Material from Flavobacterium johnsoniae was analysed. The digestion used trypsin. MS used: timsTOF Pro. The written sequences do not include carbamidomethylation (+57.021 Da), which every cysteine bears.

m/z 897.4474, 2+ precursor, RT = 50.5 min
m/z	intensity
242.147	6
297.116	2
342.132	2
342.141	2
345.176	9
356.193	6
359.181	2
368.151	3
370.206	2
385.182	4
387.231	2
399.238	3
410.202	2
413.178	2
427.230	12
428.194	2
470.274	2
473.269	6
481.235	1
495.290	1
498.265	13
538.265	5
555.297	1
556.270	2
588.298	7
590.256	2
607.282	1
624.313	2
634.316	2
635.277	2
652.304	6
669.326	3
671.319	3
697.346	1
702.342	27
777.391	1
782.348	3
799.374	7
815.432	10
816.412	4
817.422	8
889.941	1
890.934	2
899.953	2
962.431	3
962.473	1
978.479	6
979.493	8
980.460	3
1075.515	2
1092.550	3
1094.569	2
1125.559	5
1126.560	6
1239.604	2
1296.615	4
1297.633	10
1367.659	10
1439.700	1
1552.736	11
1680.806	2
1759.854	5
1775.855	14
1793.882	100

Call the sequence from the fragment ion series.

Precursor (2+) at m/z 897.4474: neutral mass 1792.880 Da.

Starting from water plus a proton (19.018), the y series reads from the C-terminus:
y ion 345.176: +326.158 = a gap, not read here
y ion 473.269: +128.093 = K
y ion 588.298: +115.029 = D
y ion 702.342: +114.044 = N
y ion 815.432: +113.090 = L/I
y ion 978.479: +163.047 = Y
y ion 1125.559: +147.080 = F
y ion 1239.604: +114.045 = N
y ion 1296.615: +57.011 = G
y ion 1367.659: +71.044 = A
y ion 1552.736: +185.077 = a gap that may be A + N, or G + Q (this step gives no order)
y ion 1680.806: +128.070 = Q
Subtracting the last y ion from MH+: 113.08 = L/I

In the b series, reading runs from the N-terminus and begins at a proton (1.007):
b2 242.147: +241.140 = a gap that may be L/I + Q (this step gives no order)
b3 356.193: +114.046 = N
b4 427.230: +71.037 = A
b5 498.265: +71.035 = A
b6 555.297: +57.032 = G
b7 669.326: +114.029 = N
b8 816.412: +147.086 = F
b10 1092.550: +276.138 = a gap that may be L/I + Y (this step gives no order)

Together the steps give LQNAAGNFYLNDK<gap 326.158>, with each open stretch written as its mass. L is written for L/I.

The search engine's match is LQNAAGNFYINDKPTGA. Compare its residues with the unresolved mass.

- PTGA: calculated 326.159, observed 326.158
The peptide's calculated mass is 1792.874 Da.

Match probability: 99%
Peak identities: b2 at 242.147 | y4 at 345.176 | b3 at 356.193 | internal QNAA at 385.182 | a4 at 399.238 | b4-NH3 at 410.202 | b4 at 427.230 | a5 at 470.274 | y5 at 473.269 | b5-NH3 at 481.235 | b5 at 498.265 | b6-NH3 at 538.265 | b6 at 555.297 | y6 at 588.298 | b7-NH3 at 652.304 | b7 at 669.326 | y7 at 702.342 | b8-NH3 at 799.374 | y8 at 815.432 | b8 at 816.412 | b9-NH3 at 962.431 | y9 at 978.479 | b10-NH3 at 1075.515 | b10 at 1092.550 | y10 at 1125.559 | y10 M+1 at 1126.560 | y11 at 1239.604 | y12 at 1296.615 | y13 at 1367.659 | y15 at 1552.736 | y16 at 1680.806 | p at 1793.882